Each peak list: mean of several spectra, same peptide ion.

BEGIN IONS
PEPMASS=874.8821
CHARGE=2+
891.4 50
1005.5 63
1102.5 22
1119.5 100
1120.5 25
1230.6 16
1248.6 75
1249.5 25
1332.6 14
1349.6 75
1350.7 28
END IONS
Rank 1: LASQTENNEEEEEAR
Conf.: 90%
Chemical formula: C68H109N21O33; Backbone bonds with an ion: 5 of 14
Peak assignments:
  891.4 y7
  1005.5 y8
  1102.5 y9-NH3
  1119.5 y9
  1120.5 y9 iso1
  1230.6 y10-H2O
  1248.6 y10
  1249.5 y10 iso1
  1332.6 y11-NH3
  1349.6 y11
  1350.7 y11 iso1

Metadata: Organism of origin: Zea mays. Spectra were acquired by HCD fragmentation. Fragments were measured at unit resolution, so match them within 0.5 m/z.